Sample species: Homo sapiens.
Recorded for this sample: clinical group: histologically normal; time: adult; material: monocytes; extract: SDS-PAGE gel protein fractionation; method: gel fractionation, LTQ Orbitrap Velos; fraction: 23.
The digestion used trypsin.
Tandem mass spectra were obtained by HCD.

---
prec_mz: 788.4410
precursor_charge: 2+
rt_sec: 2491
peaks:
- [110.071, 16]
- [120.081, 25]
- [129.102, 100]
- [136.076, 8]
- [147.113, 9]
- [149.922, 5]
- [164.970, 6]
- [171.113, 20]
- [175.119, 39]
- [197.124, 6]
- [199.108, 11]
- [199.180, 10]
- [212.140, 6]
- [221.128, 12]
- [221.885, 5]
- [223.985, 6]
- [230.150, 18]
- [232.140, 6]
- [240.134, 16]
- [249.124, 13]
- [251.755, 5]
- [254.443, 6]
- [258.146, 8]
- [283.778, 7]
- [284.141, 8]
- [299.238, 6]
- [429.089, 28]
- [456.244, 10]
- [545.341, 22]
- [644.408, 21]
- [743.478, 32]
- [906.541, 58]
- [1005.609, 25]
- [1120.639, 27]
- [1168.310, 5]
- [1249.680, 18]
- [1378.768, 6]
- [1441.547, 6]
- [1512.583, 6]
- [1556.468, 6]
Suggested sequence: PTKEDVYVVGTVLR
Est. probability: 0.99
PTMs: none
Molecular formula: C71H118N18O22
Explained intensity: 52%
Bonds covered: 9 of 13
Source protein: C4b-binding protein alpha chain (C4BPA, P04003)
Position in protein: 316-329
Neutral mass: 1574.867 Da
Order not shown by the fragments: P1-T2, G10-L13
Fragment assignments:
136.076	Imm-Y
171.113	a2
175.119	y1
199.108	b2
212.140	int TK-18
230.150	int TK
240.134	int KE-18
258.146	int KE
456.244	b4
545.341	y5
644.408	y6
743.478	y7
906.541	y8
1005.609	y9
1120.639	y10
1249.680	y11